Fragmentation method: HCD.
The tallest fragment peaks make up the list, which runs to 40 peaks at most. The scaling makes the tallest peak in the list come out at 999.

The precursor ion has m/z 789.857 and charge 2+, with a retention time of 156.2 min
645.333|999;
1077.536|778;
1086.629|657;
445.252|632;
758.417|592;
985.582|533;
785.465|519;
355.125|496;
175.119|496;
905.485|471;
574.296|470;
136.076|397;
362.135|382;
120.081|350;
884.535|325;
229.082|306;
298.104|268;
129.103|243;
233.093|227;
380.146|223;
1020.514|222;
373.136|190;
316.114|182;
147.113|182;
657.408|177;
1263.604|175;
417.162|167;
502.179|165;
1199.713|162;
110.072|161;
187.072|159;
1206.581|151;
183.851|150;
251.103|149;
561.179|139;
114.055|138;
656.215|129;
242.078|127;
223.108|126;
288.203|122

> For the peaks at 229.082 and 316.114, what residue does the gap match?
The observed gap, 87.032, agrees with the residue mass of serine (S), 87.032.

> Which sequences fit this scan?
[Acetyl]-ADSGEGDFLAEGGGVR (99%)

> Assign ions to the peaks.
b1 at 114.055, imm(F) at 120.081, y1 at 175.119, int GE at 187.072, b2 at 229.082, b3-H2O at 298.104, b3 at 316.114, b4-H2O at 355.125, b4 at 373.136, y5 at 445.252, b5 at 502.179, y6 at 574.296, y7 at 645.333, b7-H2O at 656.215, y8 at 758.417, y9 at 905.485, y10 at 1020.514, y11 at 1077.536, y12 at 1206.581, y13 at 1263.604

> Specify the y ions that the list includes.
y1, y5, y6, y7, y8, y9, y10, y11, y12 and y13.

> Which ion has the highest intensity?
Identity of m/z 645.333: y7 - the last 7 residues (AEGGGVR), charge 1+.

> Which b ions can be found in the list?
b1, b2, b3, b4 and b5.